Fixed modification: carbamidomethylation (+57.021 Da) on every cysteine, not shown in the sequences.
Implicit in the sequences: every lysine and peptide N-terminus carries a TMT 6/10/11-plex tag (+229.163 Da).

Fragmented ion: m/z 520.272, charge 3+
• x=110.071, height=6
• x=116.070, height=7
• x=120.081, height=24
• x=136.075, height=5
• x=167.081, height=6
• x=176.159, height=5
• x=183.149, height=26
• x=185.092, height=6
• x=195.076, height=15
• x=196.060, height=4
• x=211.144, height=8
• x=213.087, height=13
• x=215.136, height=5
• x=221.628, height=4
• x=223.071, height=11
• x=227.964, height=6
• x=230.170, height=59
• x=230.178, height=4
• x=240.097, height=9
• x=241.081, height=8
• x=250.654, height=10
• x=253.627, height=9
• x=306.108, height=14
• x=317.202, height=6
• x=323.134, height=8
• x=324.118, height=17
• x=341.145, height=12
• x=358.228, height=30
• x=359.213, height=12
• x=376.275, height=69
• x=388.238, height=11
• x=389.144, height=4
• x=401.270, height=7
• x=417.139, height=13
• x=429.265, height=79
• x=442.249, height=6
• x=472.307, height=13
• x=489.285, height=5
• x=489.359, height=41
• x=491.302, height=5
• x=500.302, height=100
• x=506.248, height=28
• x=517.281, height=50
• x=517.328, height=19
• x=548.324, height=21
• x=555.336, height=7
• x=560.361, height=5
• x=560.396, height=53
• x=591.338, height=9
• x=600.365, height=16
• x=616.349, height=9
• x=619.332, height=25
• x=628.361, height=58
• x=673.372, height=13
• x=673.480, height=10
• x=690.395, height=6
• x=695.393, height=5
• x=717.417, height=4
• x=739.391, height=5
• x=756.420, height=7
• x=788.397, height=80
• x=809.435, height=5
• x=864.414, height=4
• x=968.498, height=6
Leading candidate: EM(ox)LMNFGDK - secure, 99%
Molecular formula: C62[13C]8H113N13[15N]2O20S2; Calculated monoisotopic mass: 1557.7937 Da; Precursor neutral mass: 1557.794 Da
Explained peaks: 120.08 [imm(F)], 230.17 [whole tag], 359.21 [b1], 376.28 [y1], 442.25 [b2-64], 491.30 [y2], 506.25 [b2], 548.32 [y3], 555.34 [b3-64], 591.34 [a3], 619.33 [b3], 695.39 [y4], 809.44 [y5], 864.41 [b5]

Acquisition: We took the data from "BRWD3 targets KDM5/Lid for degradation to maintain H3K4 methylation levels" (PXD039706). The sample is from Drosophila melanogaster. Sample details: material: embryos; time: 18-24 h after egg laying; extract: anti-HA immunoprecipitation; mixed conditions: BRWD3-HA IP and Oregon-R control IP, 3 replicates each. The protease here was trypsin. Instrument = Orbitrap Fusion; fragmentation = HCD.